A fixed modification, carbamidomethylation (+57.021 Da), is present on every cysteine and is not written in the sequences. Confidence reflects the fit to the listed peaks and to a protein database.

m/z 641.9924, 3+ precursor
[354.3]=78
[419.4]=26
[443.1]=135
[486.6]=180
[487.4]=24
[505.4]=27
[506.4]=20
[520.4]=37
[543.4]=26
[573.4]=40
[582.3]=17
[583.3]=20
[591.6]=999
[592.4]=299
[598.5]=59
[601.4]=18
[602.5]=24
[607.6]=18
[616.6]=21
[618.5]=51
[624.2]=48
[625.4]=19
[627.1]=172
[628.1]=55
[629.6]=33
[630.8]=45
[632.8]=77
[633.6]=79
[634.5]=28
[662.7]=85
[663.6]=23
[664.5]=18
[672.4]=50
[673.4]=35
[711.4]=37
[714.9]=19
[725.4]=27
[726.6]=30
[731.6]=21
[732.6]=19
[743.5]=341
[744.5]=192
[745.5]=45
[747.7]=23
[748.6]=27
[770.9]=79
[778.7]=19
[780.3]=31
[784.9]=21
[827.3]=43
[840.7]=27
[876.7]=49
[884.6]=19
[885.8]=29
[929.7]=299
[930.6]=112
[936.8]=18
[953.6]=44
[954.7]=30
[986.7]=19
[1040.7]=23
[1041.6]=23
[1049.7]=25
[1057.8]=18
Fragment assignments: 591.6 -> y11++; 743.5 -> b7+; 744.5 -> b7+ isotope; 486.6 -> y9++; 627.1 -> y12++; 443.1 -> y8++; 662.7 -> y13++; 633.6 -> y5+; 672.4 -> b6+; 953.6 -> b9+; 520.4 -> y4+; 954.7 -> b9+ isotope; 634.5 -> y5+ isotope; 419.4 -> y3+; 1040.7 -> b10+; 747.7 -> y15++
Likeliest peptide: DEWGLAAPISPGPLTPM(ox)R
Conf.: 0.99
Modifications: oxidation on M17
Calculated monoisotopic mass: 1922.9560 Da
Explained intensity: 53%
From protein: Microtubule-associated protein 2 (Map2, P20357)
Position in protein: 274-291
Species: Mus musculus
Measured neutral mass: 1922.955 Da

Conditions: The sample derives from Mus musculus. The sample: run type: fraction series; material: brain; extract: whole proteome, in-gel tryptic digest; fraction: 2. Enzyme: trypsin. Mass spectrometer LTQ Orbitrap, fragmentation CID. MS2 resolution: low (0.5 m/z tolerance).